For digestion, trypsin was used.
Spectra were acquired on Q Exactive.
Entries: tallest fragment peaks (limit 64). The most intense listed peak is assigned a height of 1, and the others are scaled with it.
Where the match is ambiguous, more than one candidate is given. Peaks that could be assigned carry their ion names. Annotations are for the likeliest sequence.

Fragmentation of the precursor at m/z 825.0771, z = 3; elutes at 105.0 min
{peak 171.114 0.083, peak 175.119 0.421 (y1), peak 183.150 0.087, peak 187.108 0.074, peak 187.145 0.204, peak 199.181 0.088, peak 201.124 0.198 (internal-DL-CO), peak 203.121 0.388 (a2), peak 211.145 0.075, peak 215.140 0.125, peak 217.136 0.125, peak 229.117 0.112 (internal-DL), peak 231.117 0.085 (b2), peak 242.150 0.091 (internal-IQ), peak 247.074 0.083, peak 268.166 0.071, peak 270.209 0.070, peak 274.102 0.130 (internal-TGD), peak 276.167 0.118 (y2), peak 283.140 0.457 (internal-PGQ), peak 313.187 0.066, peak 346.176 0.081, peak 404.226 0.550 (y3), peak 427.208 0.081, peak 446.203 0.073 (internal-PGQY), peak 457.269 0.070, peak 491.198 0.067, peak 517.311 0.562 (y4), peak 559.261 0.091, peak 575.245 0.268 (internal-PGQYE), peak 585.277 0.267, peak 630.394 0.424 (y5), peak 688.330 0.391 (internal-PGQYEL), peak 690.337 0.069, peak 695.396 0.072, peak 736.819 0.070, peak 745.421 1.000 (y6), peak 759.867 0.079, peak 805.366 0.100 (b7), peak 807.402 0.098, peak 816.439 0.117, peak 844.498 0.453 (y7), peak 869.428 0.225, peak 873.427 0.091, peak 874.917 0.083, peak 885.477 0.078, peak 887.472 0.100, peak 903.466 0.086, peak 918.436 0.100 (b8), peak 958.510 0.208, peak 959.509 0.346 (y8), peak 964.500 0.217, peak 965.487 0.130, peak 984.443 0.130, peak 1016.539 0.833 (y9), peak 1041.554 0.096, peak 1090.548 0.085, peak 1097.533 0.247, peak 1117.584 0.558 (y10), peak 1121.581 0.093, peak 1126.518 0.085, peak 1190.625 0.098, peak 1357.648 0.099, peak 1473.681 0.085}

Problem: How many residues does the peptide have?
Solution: 22 residues long.

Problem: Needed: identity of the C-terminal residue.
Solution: Arginine, i.e. R.

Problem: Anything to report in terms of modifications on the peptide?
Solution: No reportable modification.

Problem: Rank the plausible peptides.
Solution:
1) VMPGQYELFSGFTGDVDLIQTR (prob. 99%)

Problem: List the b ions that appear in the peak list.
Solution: b2, b7 and b8.